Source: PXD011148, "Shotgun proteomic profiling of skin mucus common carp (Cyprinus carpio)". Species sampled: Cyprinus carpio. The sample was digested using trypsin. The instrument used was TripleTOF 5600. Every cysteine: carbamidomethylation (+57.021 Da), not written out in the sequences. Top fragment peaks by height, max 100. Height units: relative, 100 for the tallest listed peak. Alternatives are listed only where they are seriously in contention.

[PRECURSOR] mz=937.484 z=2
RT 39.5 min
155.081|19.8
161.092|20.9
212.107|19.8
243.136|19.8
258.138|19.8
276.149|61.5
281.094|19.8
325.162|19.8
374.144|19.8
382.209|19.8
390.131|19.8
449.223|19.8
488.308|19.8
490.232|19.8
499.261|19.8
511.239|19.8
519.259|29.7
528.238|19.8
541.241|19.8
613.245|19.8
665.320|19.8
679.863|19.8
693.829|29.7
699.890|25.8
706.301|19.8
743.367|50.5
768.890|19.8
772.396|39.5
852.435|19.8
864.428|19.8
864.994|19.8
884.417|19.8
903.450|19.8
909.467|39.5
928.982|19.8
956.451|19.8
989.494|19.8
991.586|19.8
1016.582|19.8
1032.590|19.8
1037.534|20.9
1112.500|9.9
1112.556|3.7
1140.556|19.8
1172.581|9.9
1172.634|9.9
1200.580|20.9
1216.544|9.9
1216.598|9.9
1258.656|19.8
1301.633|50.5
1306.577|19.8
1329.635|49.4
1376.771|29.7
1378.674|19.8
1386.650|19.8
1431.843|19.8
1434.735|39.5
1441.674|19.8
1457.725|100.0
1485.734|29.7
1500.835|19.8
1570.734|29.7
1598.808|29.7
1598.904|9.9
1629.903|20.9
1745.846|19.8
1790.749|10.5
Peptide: IMEEIRHQYEGVIEK
Confidence in the match: good
Other contenders: -
Modifications: none; Share of listed intensity explained: 38%; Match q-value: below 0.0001; From protein: Keratin, type I cytoskeletal 19-like (LOC109047303, A0A8C2CX00); Neutral mass: 1872.953 Da
Peaks accounted for: 488.308 y4; 519.259 b8++; 665.320 b10++; 693.829 b11++; 743.367 b12++; 772.396 b6; 864.428 b14++; 909.467 b7; 928.982 p-NH3++; 1037.534 b8; 1200.580 b9; 1258.656 y10; 1301.633 a10; 1329.635 b10; 1386.650 b11; 1457.725 a12; 1485.734 b12; 1598.808 b13